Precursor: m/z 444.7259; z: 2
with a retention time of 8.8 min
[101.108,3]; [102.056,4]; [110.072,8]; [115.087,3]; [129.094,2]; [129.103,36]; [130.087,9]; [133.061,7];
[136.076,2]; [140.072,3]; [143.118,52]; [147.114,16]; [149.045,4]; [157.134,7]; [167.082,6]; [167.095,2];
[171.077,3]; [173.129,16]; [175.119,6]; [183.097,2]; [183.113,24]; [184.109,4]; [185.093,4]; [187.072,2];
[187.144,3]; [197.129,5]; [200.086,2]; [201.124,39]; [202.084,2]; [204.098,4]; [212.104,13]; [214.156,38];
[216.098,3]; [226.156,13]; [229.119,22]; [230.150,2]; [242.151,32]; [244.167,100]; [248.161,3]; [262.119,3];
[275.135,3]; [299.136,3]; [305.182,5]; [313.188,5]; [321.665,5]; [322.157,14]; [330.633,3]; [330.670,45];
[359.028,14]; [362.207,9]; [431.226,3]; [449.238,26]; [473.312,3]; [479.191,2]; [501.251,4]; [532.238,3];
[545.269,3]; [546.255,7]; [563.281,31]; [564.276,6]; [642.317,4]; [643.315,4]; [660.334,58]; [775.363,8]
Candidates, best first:
1. IDPNSGGTK - secure
Molecular formula: C36H61N11O15
Monoisotopic mass: 887.4349 Da
Explained intensity: 48%
Cleavages seen: 8 of 8
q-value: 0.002
Measured neutral mass: 887.437 Da
Stretches of unproven order: none
Peak assignments: 147.114 (y1); 248.161 (y2); 305.182 (y3); 362.207 (y4); 449.238 (y5); 563.281 (y6); 660.334 (y7); 330.670 (y7^2); 775.363 (y8); 229.119 (b2); 129.103 (y1-H2O); 130.087 (y1-NH3); 230.150 (y2-H2O); 431.226 (y5-H2O); 545.269 (y6-H2O); 546.255 (y6-NH3); 642.317 (y7-H2O); 321.665 (y7-H2O^2); 322.157 (y7-NH3^2); 201.124 (a2); 184.109 (int PN-CO); 202.084 (int NS); 212.104 (int PN); 216.098 (int GGT); 299.136 (int PNS); 101.108 (immonium K)

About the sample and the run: The enzyme used for digestion was trypsin. Instrument = Q Exactive HF; fragmentation = HCD.